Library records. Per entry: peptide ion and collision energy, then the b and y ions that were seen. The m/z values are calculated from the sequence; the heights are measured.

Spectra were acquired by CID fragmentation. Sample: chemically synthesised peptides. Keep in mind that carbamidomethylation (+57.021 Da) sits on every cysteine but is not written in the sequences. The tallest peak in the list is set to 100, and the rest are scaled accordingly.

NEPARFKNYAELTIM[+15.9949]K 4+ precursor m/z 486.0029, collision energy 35
244.09 / 9 "b2"
254.64 / 4 "y4(2+)"
294.15 / 2 "y2"
311.19 / 7 "y5(2+)"
375.71 / 2 "y6(2+)"
397.87 / 9 "b10(3+)"
407.23 / 9 "y3"
409.55 / 1 "y10(3+)"
440.88 / 16 "b11(3+)"
458.58 / 2 "y11(3+)"
478.58 / 10 "b12(3+)"
479.25 / 3 "b8(2+)"
508.28 / 21 "y4"
510.61 / 2 "y12(3+)"
512.26 / 6 "b13(3+)"
534.29 / 1 "y13(3+)"
560.78 / 19 "b9(2+)"
566.64 / 100 "y14(3+)"
596.30 / 7 "b10(2+)"
598.97 / 2 "b15(3+)"
609.65 / 7 "y15(3+)"
621.36 / 11 "y5"
660.82 / 18 "b11(2+)"
717.36 / 5 "b12(2+)"
750.41 / 5 "y6"

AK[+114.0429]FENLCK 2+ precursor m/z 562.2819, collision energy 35
307.14 / 13 "y2"
314.18 / 20 "b2"
409.21 / 1 "b6(2+)"
420.23 / 8 "y3"
461.25 / 17 "b3"
526.76 / 12 "y7(2+)"
534.27 / 35 "y4"
590.29 / 6 "b4"
663.31 / 21 "y5"
704.34 / 3 "b5"
810.38 / 100 "y6"
817.42 / 8 "b6"
977.45 / 9 "b7"

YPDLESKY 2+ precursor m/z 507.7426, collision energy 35
182.08 / 12 "y1"
261.12 / 11 "b2"
310.18 / 3 "y2"
376.15 / 8 "b3"
377.68 / 1 "y6(2+)"
397.21 / 20 "y3"
417.21 / 10 "b7(2+)"
426.21 / 100 "y7(2+)"
489.23 / 12 "b4"
526.25 / 10 "y4"
618.28 / 17 "b5"
639.33 / 12 "y5"
705.31 / 6 "b6"
754.36 / 41 "y6"
833.40 / 25 "b7"
851.41 / 33 "y7"

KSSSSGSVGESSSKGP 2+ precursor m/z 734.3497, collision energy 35
216.13 / 1 "b2"
301.19 / 10 "y3"
303.17 / 2 "b3"
360.68 / 2 "b8(2+)"
388.22 / 5 "y4"
390.20 / 4 "b4"
475.25 / 3 "y5"
477.23 / 3 "b5"
534.25 / 4 "b6"
539.75 / 7 "y12(2+)"
562.28 / 28 "y6"
583.27 / 2 "y13(2+)"
584.26 / 3 "b13(2+)"
621.28 / 9 "b7"
626.79 / 2 "y14(2+)"
648.31 / 14 "b14(2+)"
670.30 / 17 "y15(2+)"
676.82 / 100 "b15(2+)"
691.33 / 10 "y7"
720.35 / 37 "b8"
748.35 / 18 "y8"
777.37 / 2 "b9"
847.42 / 8 "y9"
906.42 / 47 "b10"
934.45 / 7 "y10"
991.47 / 14 "y11"
993.45 / 18 "b11"
1078.50 / 5 "y12"
1080.48 / 23 "b12"
1165.53 / 2 "y13"
1167.51 / 67 "b13"
1252.57 / 10 "y14"
1295.61 / 33 "b14"
1339.60 / 27 "y15"

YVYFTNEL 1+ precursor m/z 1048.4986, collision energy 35
426.20 / 6 "b3"
476.24 / 9 "y4"
573.27 / 6 "b4"
623.30 / 27 "y5"
674.32 / 16 "b5"
786.37 / 39 "y6"
788.36 / 18 "b6"
917.40 / 100 "b7"